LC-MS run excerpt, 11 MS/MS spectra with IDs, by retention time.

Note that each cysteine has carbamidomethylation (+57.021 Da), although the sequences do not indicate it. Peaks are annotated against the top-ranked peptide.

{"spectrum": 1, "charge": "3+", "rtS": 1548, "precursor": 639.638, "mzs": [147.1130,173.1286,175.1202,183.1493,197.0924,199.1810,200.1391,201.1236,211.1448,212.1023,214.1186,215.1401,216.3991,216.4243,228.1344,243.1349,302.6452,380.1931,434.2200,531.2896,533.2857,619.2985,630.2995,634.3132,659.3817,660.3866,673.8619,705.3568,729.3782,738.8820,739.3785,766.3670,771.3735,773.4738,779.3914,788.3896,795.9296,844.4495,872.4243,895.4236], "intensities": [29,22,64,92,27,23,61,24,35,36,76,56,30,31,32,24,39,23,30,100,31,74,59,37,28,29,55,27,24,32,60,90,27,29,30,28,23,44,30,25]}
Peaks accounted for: y1+ at 175.1202 | y3+ at 434.2200 | y5+ at 619.2985 | y6+ at 766.3670 | b2+ at 243.1349 | b3+ at 380.1931 | b6+ at 705.3568 | b7-H2O+ at 788.3896 | a2+ at 215.1401
Best match: LEHPEVTQSEFGQMQR selected as M+1
Conf.: 99%

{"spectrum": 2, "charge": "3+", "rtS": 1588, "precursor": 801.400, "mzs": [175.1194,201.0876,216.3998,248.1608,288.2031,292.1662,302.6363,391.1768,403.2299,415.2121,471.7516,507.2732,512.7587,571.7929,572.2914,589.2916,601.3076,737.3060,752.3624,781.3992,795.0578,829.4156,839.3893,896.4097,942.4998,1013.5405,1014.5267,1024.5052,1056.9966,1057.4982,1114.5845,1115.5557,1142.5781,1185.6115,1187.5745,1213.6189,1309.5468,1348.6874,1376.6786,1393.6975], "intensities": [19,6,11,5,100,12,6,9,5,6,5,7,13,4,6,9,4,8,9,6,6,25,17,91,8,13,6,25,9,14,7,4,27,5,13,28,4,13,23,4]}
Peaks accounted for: y1+ at 175.1194 | y2+ at 288.2031 | y3+ at 403.2299 | y5+ at 589.2916 | y6+ at 752.3624 | y7+ at 839.3893 | y8+ at 896.4097 | y9+ at 1024.5052 | y9++ at 512.7587 | y10+ at 1187.5745 | b5+ at 601.3076 | b7+ at 829.4156 | b7++ at 415.2121 | b8+ at 942.4998 | b8++ at 471.7516 | b9+ at 1013.5405 | b9++ at 507.2732 | b10+ at 1142.5781 | b10++ at 571.7929 | b11+ at 1213.6189 | b12+ at 1376.6786 | b14++ at 781.3992 | b19++ at 1056.9966 | a10+ at 1114.5845 | a12+ at 1348.6874 | prec-NH3+++ at 795.0578 | AE internal at 201.0876 | YK internal at 292.1662 | b10++ iso1 at 572.2914 | b19++ iso1 at 1057.4982
Best match: TSQQRVEIAEAYKGSYGEDLR selected as M+2
Conf.: 99%

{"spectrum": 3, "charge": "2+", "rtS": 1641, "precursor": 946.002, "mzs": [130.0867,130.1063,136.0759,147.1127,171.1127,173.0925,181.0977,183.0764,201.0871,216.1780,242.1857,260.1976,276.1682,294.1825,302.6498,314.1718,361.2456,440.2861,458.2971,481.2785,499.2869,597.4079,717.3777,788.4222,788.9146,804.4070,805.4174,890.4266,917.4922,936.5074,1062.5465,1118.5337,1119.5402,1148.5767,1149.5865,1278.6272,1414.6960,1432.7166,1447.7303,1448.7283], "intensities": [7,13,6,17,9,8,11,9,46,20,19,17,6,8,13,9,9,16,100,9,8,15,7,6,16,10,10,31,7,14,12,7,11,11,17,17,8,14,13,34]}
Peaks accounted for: y1+ at 147.1127 | y2+ at 260.1976 | y3+ at 361.2456 | y4+ at 458.2971 | y7+ at 717.3777 | y8+ at 804.4070 | y9+ at 917.4922 | y12+ at 1148.5767 | y15+ at 1447.7303 | y16++ at 788.4222 | b2+ at 201.0871 | b3+ at 314.1718 | b5+ at 499.2869 | y1-NH3+ at 130.0867 | y2-H2O+ at 242.1857 | y4-H2O+ at 440.2861 | b2-H2O+ at 183.0764 | b5-H2O+ at 481.2785 | a2+ at 173.0925 | GL internal at 171.1127 | y8+ iso1 at 805.4174 | y12+ iso1 at 1149.5865 | y15+ iso1 at 1448.7283
Best match: EAIKGLESGSLSGSDPTLK selected as M+2
Conf.: 99%

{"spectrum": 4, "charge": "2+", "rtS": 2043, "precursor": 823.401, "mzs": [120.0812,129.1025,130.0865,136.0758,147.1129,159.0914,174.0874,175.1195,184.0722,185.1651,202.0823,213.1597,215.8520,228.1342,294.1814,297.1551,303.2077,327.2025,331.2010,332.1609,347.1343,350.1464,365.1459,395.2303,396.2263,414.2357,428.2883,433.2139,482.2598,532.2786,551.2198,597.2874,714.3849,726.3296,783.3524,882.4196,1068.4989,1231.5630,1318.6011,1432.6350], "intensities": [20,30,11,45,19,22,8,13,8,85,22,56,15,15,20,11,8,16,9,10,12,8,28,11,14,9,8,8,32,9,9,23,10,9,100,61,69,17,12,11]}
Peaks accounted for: y1+ at 147.1129 | y2+ at 294.1814 | y3+ at 395.2303 | y4+ at 482.2598 | y5+ at 597.2874 | y6+ at 726.3296 | y7+ at 783.3524 | y8+ at 882.4196 | y9+ at 1068.4989 | y10+ at 1231.5630 | y11+ at 1318.6011 | y12+ at 1432.6350 | b2+ at 213.1597 | b3+ at 327.2025 | b4+ at 414.2357 | y1-H2O+ at 129.1025 | y1-NH3+ at 130.0865 | b4-H2O+ at 396.2263 | a2+ at 185.1651 | NS-CO internal at 174.0874 | NS-H2O internal at 184.0722 | NS internal at 202.0823 | LN internal at 228.1342 | NSY-H2O internal at 347.1343 | NSY internal at 365.1459 | imm F at 120.0812 | imm Y at 136.0758 | imm W at 159.0914
Best match: VLNSYWVGEDSTFK selected as M+1
Conf.: 99%

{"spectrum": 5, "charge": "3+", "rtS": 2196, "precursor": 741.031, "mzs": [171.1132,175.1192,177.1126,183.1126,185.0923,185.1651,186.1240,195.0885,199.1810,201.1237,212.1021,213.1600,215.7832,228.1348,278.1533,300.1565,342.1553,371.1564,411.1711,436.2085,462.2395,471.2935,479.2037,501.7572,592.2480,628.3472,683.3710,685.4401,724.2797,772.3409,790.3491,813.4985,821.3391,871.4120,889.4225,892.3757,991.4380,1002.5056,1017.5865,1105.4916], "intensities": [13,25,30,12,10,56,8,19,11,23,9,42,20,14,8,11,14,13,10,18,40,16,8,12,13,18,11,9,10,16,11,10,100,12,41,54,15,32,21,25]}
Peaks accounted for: y1+ at 175.1192 | y4+ at 479.2037 | y6+ at 724.2797 | y7+ at 821.3391 | y7++ at 411.1711 | y8+ at 892.3757 | y9+ at 991.4380 | y10+ at 1105.4916 | b2+ at 195.0885 | b3+ at 342.1553 | b5+ at 592.2480 | b7+ at 790.3491 | b8+ at 889.4225 | b9+ at 1002.5056 | b9++ at 501.7572 | b7-H2O+ at 772.3409 | b8-H2O+ at 871.4120 | b8-H2O++ at 436.2085 | VA internal at 171.1132 | TV-H2O internal at 183.1126 | SP internal at 185.0923 | VL-CO internal at 185.1651 | TV internal at 201.1237 | PN internal at 212.1021 | VL internal at 213.1600 | IN internal at 228.1348
Best match: GHFYSPTVLINVAPNMSCGR selected as M+1
Conf.: 99%

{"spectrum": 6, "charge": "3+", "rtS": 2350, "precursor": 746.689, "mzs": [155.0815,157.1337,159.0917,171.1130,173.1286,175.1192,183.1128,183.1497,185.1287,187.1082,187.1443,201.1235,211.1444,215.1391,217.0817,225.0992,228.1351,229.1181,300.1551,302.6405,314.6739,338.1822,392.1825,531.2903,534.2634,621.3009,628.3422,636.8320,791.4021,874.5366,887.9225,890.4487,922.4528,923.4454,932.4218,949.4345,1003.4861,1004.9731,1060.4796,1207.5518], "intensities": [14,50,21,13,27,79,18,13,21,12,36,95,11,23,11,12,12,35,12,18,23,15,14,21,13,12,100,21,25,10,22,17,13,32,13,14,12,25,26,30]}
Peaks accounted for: y1+ at 175.1192 | y4+ at 534.2634 | y5+ at 621.3009 | y8+ at 932.4218 | y10+ at 1060.4796 | y11+ at 1207.5518 | b2+ at 201.1235 | y5-NH3++ at 302.6405 | b2-H2O+ at 183.1128 | a2+ at 173.1286 | VEA internal at 300.1551
Best match: ISETADVEAIFGASSHSPFDR selected as M+2
Conf.: 90%

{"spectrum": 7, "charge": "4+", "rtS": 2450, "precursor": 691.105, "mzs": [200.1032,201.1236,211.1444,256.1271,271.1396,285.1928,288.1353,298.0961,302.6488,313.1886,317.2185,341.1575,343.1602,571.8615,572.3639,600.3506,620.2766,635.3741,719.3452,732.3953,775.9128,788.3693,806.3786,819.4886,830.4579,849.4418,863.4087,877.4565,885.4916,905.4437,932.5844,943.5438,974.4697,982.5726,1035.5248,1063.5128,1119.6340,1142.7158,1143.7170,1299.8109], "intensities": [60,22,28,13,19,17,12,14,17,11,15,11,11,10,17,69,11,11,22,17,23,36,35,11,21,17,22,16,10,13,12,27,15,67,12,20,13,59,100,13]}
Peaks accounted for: y3+ at 317.2185 | y5+ at 600.3506 | y9+ at 982.5726 | y10+ at 1119.6340 | y13++ at 732.3953 | y14++ at 775.9128 | y15++ at 849.4418 | b5+ at 620.2766 | b6+ at 719.3452 | b7+ at 806.3786 | b8+ at 905.4437 | b10+ at 1063.5128 | b7-H2O+ at 788.3693 | b9-H2O+ at 974.4697 | a8+ at 877.4565 | a10+ at 1035.5248
Best match: NSDRFVSVSAFSAICHPSVVPWGIK selected as M+1
Conf.: 90%

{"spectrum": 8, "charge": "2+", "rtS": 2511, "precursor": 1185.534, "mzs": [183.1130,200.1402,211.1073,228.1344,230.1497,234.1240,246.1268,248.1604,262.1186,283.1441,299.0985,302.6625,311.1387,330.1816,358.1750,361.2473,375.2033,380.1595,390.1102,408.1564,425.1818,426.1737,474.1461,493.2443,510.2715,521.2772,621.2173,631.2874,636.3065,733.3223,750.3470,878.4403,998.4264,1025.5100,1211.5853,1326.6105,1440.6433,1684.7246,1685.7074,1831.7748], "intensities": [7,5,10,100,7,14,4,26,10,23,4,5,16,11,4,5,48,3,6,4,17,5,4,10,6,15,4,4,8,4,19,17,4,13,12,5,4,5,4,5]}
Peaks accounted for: y2+ at 248.1604 | y3+ at 361.2473 | y4+ at 521.2772 | y5+ at 636.3065 | y6+ at 750.3470 | y7+ at 878.4403 | y8+ at 1025.5100 | y9+ at 1211.5853 | y10+ at 1326.6105 | y11+ at 1440.6433 | y13+ at 1684.7246 | y14+ at 1831.7748 | b2+ at 228.1344 | b3+ at 375.2033 | y2-H2O+ at 230.1497 | y6-NH3+ at 733.3223 | b2-NH3+ at 211.1073 | b3-NH3+ at 358.1750 | a2+ at 200.1402 | NF-CO internal at 234.1240 | NF internal at 262.1186 | FY-CO internal at 283.1441 | FY internal at 311.1387 | NDC internal at 390.1102 | NFY internal at 425.1818 | DEND internal at 474.1461
Best match: INFYFDENDWFKNDCITK selected as M+1
Conf.: 99%

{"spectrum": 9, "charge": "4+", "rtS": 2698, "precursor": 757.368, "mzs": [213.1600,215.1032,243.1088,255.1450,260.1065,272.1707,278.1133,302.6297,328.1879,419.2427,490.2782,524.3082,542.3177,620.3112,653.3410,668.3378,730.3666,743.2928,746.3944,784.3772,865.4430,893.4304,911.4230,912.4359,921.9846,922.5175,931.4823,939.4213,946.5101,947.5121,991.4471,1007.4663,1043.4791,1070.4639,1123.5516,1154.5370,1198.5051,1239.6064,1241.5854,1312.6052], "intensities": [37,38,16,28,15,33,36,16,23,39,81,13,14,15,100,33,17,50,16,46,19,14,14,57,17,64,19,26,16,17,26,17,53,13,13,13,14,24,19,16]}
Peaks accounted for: y2+ at 272.1707 | y3+ at 419.2427 | y4+ at 490.2782 | y5+ at 653.3410 | y6+ at 784.3772 | y8+ at 912.4359 | y9+ at 1043.4791 | y11+ at 1239.6064 | y11++ at 620.3112 | y17++ at 991.4471 | b2+ at 213.1600 | b5+ at 542.3177 | b8+ at 931.4823 | y2-NH3+ at 255.1450 | b5-H2O+ at 524.3082 | NQ internal at 243.1088 | MGA internal at 260.1065 | PGYHCQ internal at 743.2928
Best match: LVESLFNQLPGYHCQPVMGAMYAFPR selected as M+1
Conf.: 90%

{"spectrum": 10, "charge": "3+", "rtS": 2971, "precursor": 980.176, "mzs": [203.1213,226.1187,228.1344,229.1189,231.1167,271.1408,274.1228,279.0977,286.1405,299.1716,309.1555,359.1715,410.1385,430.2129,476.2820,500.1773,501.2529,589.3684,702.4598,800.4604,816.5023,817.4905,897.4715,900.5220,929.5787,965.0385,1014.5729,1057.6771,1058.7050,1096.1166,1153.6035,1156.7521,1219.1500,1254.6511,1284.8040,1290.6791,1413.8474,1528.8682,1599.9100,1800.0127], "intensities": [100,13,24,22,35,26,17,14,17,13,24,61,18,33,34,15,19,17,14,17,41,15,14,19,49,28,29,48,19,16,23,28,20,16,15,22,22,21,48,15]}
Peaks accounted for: y4+ at 476.2820 | y5+ at 589.3684 | y6+ at 702.4598 | y7+ at 816.5023 | y8+ at 929.5787 | y9+ at 1057.6771 | y10+ at 1156.7521 | y11+ at 1284.8040 | y12+ at 1413.8474 | y13+ at 1528.8682 | y14+ at 1599.9100 | y14++ at 800.4604 | y16+ at 1800.0127 | y16++ at 900.5220 | y17++ at 965.0385 | y18++ at 1014.5729 | y19++ at 1096.1166 | y20++ at 1153.6035 | y21++ at 1219.1500 | y22++ at 1254.6511 | b2+ at 231.1167 | b3+ at 359.1715 | b4+ at 430.2129 | b5+ at 501.2529 | a2+ at 203.1213 | VQ internal at 228.1344 | VE internal at 229.1189 | QAA internal at 271.1408 | AAM internal at 274.1228 | DY internal at 279.0977 | VQA internal at 299.1716 | MDY internal at 410.1385
Best match: MVQAAMDYVESIADEQVKLNLISTLR selected as M+1
Conf.: 99%

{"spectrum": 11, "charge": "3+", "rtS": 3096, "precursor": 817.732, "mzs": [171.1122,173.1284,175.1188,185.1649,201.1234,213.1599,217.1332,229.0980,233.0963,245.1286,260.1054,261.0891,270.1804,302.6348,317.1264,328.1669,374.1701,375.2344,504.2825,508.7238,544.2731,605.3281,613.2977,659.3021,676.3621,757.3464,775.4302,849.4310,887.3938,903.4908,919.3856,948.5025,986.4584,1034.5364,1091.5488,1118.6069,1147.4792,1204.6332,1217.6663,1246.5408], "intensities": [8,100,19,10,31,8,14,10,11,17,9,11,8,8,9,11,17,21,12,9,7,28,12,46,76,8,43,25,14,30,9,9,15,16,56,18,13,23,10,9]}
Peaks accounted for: y1+ at 175.1188 | y3+ at 375.2344 | y4+ at 504.2825 | y5+ at 605.3281 | y6+ at 676.3621 | y7+ at 775.4302 | y8+ at 903.4908 | y9+ at 1034.5364 | y10+ at 1091.5488 | y11+ at 1204.6332 | b2+ at 261.0891 | b8+ at 919.3856 | b10+ at 1147.4792 | b11+ at 1246.5408 | a2+ at 233.0963 | GL internal at 171.1122 | SL-CO internal at 173.1284 | VI-CO internal at 185.1649 | SL internal at 201.1234 | VI internal at 213.1599 | PF-CO internal at 217.1332 | PM internal at 229.0980 | PF internal at 245.1286 | MQ internal at 260.1054 | VIG internal at 270.1804 | GMQ internal at 317.1264 | PMV internal at 328.1669 | EPF internal at 374.1701 | PFEGL internal at 544.2731 | PFEGLD internal at 659.3021
Best match: MEPFEGLDPMVIGMQVATESLR selected as M+1
Conf.: 99%

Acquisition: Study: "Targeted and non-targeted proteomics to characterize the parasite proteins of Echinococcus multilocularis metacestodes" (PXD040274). The analysed material came from Echinococcus multilocularis. The study characterises the proteome of in vitro grown Echinococcus multilocularis metacestodes, comparing vesicle tissue, vesicle fluid and conditioned culture medium, plus vesicle fluid from infected mice, and uses targeted proteomics to follow uptake of HA-tagged antigen B subunits. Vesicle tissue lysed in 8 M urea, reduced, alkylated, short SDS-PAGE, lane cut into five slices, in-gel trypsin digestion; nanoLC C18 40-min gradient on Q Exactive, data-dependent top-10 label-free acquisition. Sample conditions: material: metacestode vesicle tissue; method: nanoLC C18, Q Exactive, data-dependent label-free. The protease here was trypsin. Fragmented by HCD.